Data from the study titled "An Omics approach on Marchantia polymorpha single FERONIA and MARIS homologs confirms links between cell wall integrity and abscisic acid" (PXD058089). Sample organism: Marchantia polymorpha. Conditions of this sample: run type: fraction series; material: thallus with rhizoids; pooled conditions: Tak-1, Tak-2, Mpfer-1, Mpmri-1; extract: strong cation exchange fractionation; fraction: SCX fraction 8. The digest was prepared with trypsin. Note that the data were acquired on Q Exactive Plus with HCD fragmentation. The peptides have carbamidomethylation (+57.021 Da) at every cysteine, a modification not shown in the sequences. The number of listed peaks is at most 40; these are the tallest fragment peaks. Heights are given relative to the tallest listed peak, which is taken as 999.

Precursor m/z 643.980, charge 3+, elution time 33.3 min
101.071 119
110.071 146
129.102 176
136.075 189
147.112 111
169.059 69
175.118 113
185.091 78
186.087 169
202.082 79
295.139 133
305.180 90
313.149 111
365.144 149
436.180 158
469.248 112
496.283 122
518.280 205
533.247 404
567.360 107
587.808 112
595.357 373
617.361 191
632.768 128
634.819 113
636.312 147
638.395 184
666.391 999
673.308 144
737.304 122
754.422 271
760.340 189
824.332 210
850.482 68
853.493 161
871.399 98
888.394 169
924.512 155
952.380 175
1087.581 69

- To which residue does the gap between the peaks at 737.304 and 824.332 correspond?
  The interval measures 87.028 and matches serine (S), residue mass 87.032.

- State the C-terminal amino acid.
  Arginine, R.

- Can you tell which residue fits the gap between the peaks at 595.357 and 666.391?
  The difference is 71.034, which corresponds to alanine (A), residue mass 71.037.

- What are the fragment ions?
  [(175.12, "y1"), (533.25, "y4"), (737.30, "y6"), (824.33, "y7"), (952.38, "y9"), (632.77, "y12^2+"), (496.28, "b4"), (595.36, "b5"), (666.39, "b6"), (850.48, "b8"), (518.28, "b10^2+"), (469.25, "y4-CH4SO"), (673.31, "y6-CH4SO"), (760.34, "y7-CH4SO"), (888.39, "y9-CH4SO"), (567.36, "a5"), (638.40, "a6"), (185.09, "internal PS"), (186.09, "internal QG"), (295.14, "internal PSQ-H2O"), (313.15, "internal PSQ"), (101.07, "imm Q")]

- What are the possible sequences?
  REPIVAPSQGASGM[Oxidation]PM[Oxidation]NR
ID confidence: confident

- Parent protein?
  MI domain-containing protein (AXG93_960s1220, A0A176VG49), residues 568 to 585.

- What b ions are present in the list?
  b4, b5, b6, b8 and b10.

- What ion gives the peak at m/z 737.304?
  m/z 737.304 is y6: the last 6 residues (GMPMNR), charge 1+.